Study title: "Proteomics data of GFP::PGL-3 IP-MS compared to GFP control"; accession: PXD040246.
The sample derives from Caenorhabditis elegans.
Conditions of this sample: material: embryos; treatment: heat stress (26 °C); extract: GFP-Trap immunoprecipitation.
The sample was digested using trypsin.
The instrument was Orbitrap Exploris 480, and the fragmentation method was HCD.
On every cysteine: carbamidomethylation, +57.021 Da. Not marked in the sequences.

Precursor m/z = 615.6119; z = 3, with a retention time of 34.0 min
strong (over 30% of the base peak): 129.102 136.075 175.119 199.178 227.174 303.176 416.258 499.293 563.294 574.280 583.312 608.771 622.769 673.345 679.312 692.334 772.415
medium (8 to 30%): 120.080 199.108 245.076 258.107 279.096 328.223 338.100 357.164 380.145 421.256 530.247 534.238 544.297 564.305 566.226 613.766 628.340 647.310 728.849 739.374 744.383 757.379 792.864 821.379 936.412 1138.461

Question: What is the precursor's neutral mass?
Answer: The neutral mass is 1843.814 Da, from (m/z − 1.00728) × 3.

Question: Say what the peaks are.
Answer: 175.119 is y1; 303.176 is y2; 416.258 is y3; 563.294 is y4; 692.334 is y5; 821.379 is y6; 936.412 is y7; 1138.461 is y9; 227.174 is b2; 328.223 is b3; 544.297 is b5; 499.293 is y4-CH4SO; 628.340 is y5-CH4SO; 757.379 is y6-CH4SO; 199.178 is a2; 245.076 is int. DE; 279.096 is int. DY; 380.145 is int. TDY; 136.075 is imm(Y)

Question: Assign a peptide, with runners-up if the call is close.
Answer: LLTTDYSDDEEM(+15.99)LQR, probability 99%

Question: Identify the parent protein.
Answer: Exportin-7 (xpo-7, Q18476), residues 679 to 693.

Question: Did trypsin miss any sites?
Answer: There are none.

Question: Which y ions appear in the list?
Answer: y1, y2, y3, y4, y5, y6, y7 and y9.